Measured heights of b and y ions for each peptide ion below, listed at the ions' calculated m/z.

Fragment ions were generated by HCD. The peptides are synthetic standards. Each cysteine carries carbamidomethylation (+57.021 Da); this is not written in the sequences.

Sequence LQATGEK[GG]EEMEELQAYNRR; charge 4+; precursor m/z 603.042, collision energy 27
175.119 | 20 y1; 242.150 | 500 b2; 313.187 | 100 b3
404.215 | 30 y6 2+; 414.235 | 30 b4; 421.722 | 10 b7 2+
437.215 | 10 y10 3+; 460.757 | 80 y7 2+; 471.256 | 10 b5
486.243 | 20 b8 2+; 525.278 | 90 y8 2+; 589.799 | 320 y9 2+
600.299 | 30 b6; 603.956 | 200 y13 3+; 646.971 | 100 y14 3+
655.320 | 509 y10 2+; 665.978 | 500 y15 3+; 699.660 | 559 y16 3+
719.841 | 599 y11 2+; 723.339 | 999 y17 3+; 766.026 | 110 y18 3+
784.362 | 739 y12 2+; 905.431 | 250 y13 2+; 969.952 | 70 y14 2+
998.463 | 290 y15 2+; 1048.987 | 60 y16 2+

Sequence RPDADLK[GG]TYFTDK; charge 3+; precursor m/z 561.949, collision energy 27
147.113 | 70 y1; 254.161 | 40 b2; 262.140 | 70 y2
363.187 | 170 y3; 369.188 | 70 b3; 387.687 | 20 y6 2+
440.225 | 50 b4; 455.741 | 200 b7 2+; 506.265 | 90 b8 2+
508.756 | 170 y7 2+; 510.256 | 240 y4; 555.252 | 549 b5
565.298 | 160 y8 2+; 587.796 | 40 b9 2+; 658.330 | 20 y10 2+
661.330 | 40 b10 2+; 668.336 | 390 b6; 673.319 | 370 y5
764.370 | 30 y12 2+; 769.368 | 30 b12 2+; 774.367 | 999 y6
910.474 | 60 b7; 1011.522 | 10 b8; 1016.505 | 80 y7

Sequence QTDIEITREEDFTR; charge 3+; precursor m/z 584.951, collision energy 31
175.119 | 75 y1; 230.114 | 30 b2; 423.235 | 179 y3
476.728 | 45 y7 2+; 527.252 | 268 y8 2+; 538.262 | 45 y4
583.794 | 537 y9 2+; 648.315 | 999 y10 2+; 667.305 | 30 y5
704.857 | 224 y11 2+; 762.370 | 373 y12 2+; 796.347 | 30 y6
812.894 | 119 y13 2+

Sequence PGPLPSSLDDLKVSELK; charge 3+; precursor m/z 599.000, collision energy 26
147.113 | 40 y1; 155.081 | 90 b2; 252.134 | 40 b3
260.197 | 120 y2; 352.221 | 20 y6 2+; 365.218 | 140 b4
408.763 | 120 y7 2+; 466.277 | 30 y8 2+; 476.271 | 30 y4
575.340 | 50 y5; 580.332 | 20 y10 2+; 623.848 | 30 y11 2+
667.364 | 40 y12 2+; 703.435 | 30 y6; 715.891 | 999 y13 2+
768.401 | 90 b15 2+; 772.432 | 60 y14 2+; 820.959 | 220 y15 2+
849.470 | 280 y16 2+; 864.446 | 20 b9; 931.546 | 20 y8
979.473 | 70 b10; 1046.573 | 30 y9; 1092.557 | 30 b11
1430.774 | 20 y13

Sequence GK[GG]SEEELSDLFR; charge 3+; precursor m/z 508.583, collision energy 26
175.119 | 30 y1; 300.167 | 70 b2; 319.169 | 80 y5 2+
322.187 | 110 y2; 323.146 | 20 b5 2+; 375.711 | 60 y6 2+
387.199 | 20 b3; 387.667 | 70 b6 2+; 435.271 | 200 y3
444.209 | 40 b7 2+; 487.725 | 30 b8 2+; 516.241 | 40 b4
550.298 | 360 y4; 637.330 | 999 y5; 645.284 | 120 b5
750.414 | 190 y6; 774.326 | 539 b6; 879.457 | 30 y7
887.411 | 80 b7; 1089.469 | 20 b9

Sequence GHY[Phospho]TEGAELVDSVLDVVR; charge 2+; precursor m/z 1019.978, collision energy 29
175.119 | 250 y1; 195.088 | 819 b2; 373.256 | 240 y3
438.117 | 999 b3; 539.165 | 190 b4; 668.208 | 210 b5
787.467 | 649 y7; 796.266 | 260 b7; 902.494 | 240 y8
925.309 | 320 b8; 1001.563 | 330 y9; 1038.393 | 589 b9
1114.647 | 789 y10; 1137.461 | 360 b10; 1243.689 | 200 y11
1371.748 | 879 y13; 1601.838 | 619 y15

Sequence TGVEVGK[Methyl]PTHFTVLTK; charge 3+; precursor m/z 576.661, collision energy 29
147.113 | 100 y1; 159.076 | 260 b2; 248.160 | 130 y2
258.145 | 200 b3; 361.245 | 60 y3; 387.187 | 130 b4
423.248 | 40 y7 2+; 486.256 | 20 b5; 510.777 | 50 b10 2+
522.298 | 20 y9 2+; 561.361 | 60 y5; 584.311 | 40 b11 2+
593.353 | 10 y10 2+; 621.864 | 420 y11 2+; 634.835 | 60 b12 2+
671.398 | 529 y12 2+; 684.370 | 50 b13 2+; 708.429 | 110 y6
735.919 | 999 y13 2+; 740.912 | 10 b14 2+; 782.441 | 20 b8
785.454 | 240 y14 2+; 791.435 | 20 b15 2+; 813.964 | 250 y15 2+
845.488 | 20 y7; 883.488 | 10 b9; 1043.588 | 140 y9

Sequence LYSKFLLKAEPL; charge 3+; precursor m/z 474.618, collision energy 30
132.102 | 70 y1; 229.155 | 999 y2; 277.155 | 180 b2
529.834 | 130 y9 2+; 532.829 | 70 b9 2+; 557.329 | 190 y5
573.350 | 310 y10 2+; 597.350 | 210 b10 2+; 639.350 | 110 b5
645.876 | 200 b11 2+; 654.882 | 310 y11 2+; 670.413 | 180 y6
752.434 | 100 b6; 783.497 | 90 y7; 865.518 | 100 b7
930.566 | 160 y8

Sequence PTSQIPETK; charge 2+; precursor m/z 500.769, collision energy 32
147.113 | 90 y1; 199.108 | 250 b2; 248.160 | 390 y2
286.140 | 30 b3; 377.203 | 20 y3; 414.198 | 220 b4
474.256 | 999 y4; 527.282 | 160 b5; 587.340 | 150 y5
715.398 | 50 y6; 753.378 | 40 b7; 802.430 | 509 y7
903.478 | 430 y8

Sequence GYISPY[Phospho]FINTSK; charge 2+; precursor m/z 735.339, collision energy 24
147.113 | 10 y1; 221.092 | 210 b2; 234.145 | 20 y2
334.176 | 250 b3; 421.208 | 230 b4; 449.235 | 30 y4
525.239 | 869 y8 2+; 562.320 | 20 y5; 568.755 | 999 y9 2+
625.297 | 160 y10 2+; 706.828 | 10 y11 2+; 709.388 | 20 y6
952.418 | 30 y7; 1049.470 | 709 y8; 1136.502 | 719 y9
1249.586 | 30 y10

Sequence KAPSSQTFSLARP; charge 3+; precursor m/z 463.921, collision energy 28
116.071 | 110 y1; 200.139 | 60 b2; 228.650 | 20 y4 2+
272.172 | 60 y2; 300.161 | 20 b6 2+; 343.209 | 310 y3
345.700 | 40 y6 2+; 350.685 | 60 b7 2+; 384.224 | 40 b4
456.293 | 290 y4; 467.735 | 20 b9 2+; 471.256 | 60 b5
543.325 | 999 y5; 595.812 | 20 y11 2+; 599.315 | 170 b6
637.846 | 50 b12 2+; 690.393 | 290 y6; 700.362 | 220 b7
791.441 | 140 y7; 847.431 | 30 b8; 934.463 | 30 b9